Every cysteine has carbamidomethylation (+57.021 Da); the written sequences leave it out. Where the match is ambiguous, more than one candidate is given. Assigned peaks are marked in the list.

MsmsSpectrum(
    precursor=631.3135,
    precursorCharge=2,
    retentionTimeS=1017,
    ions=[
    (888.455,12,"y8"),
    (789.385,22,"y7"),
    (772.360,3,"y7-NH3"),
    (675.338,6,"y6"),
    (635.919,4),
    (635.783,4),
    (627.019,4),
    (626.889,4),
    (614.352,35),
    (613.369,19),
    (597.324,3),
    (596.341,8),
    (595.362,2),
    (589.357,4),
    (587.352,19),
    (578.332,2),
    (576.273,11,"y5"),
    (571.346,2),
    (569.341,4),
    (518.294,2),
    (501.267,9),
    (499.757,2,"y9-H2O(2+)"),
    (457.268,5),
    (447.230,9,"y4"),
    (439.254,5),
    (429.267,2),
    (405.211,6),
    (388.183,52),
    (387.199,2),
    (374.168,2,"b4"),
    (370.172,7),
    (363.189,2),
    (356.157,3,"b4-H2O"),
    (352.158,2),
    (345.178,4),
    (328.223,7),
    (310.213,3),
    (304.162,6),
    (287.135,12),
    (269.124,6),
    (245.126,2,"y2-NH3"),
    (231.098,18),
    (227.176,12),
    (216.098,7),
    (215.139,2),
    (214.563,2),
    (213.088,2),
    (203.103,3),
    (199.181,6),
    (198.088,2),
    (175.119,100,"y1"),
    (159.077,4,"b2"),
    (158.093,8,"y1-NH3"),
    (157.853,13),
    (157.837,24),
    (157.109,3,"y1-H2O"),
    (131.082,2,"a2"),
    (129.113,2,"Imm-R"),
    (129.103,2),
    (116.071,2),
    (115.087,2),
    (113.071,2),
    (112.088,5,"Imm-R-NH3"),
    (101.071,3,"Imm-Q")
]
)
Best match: ASSQVNVEGQSR (leaning) or ASQSVNVEGQSR (doubtful)
These differ by one swap of neighbours.

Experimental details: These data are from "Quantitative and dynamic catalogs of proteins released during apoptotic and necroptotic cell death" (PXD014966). Origin (species): Homo sapiens. Sample details: time: 3 h; method: label-free. Digestion was done with trypsin. Fragmented using HCD.